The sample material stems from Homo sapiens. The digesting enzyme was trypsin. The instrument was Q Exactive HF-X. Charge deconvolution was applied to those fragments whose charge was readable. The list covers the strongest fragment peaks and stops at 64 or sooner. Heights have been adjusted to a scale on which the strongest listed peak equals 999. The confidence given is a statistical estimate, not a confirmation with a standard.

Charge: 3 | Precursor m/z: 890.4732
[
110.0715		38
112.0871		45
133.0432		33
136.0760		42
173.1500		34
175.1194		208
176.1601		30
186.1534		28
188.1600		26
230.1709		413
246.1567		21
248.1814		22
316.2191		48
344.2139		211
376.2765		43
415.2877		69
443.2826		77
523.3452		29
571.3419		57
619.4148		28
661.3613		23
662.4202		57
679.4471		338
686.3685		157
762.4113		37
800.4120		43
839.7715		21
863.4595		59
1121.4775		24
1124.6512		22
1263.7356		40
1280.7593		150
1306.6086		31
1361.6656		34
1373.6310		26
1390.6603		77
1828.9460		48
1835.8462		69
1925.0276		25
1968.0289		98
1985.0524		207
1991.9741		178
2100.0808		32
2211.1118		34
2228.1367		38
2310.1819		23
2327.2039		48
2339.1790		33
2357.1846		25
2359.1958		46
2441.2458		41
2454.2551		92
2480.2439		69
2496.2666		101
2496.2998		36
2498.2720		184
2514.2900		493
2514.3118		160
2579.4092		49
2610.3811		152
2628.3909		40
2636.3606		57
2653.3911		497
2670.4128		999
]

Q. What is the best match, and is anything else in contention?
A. [+229.1629]-NVQDNC[+57.0215]C[+57.0215]LRPLYIDFK[+229.1629]R (very strong)

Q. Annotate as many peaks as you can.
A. 112.09 Imm-R-NH3 | 133.04 Imm-C(cam) | 136.08 Imm-Y | 175.12 y1 | 230.17 tag ion | 316.22 a1 | 344.21 b1 | 415.29 a2 | 443.28 b2 | 571.34 b3 | 662.42 y3-NH3 | 679.45 y3 | 686.37 b4 | 800.41 b5 | 1263.74 y8-NH3 | 1280.76 y8

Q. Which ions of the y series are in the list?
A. y1, y3 and y8.

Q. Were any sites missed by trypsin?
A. Yes, 1: after K16.

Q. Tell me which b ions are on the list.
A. b1, b2, b3, b4 and b5.

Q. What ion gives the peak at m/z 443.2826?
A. The m/z 443.2826 peak is b2, meaning the first 2 residues (NV), charge 1+.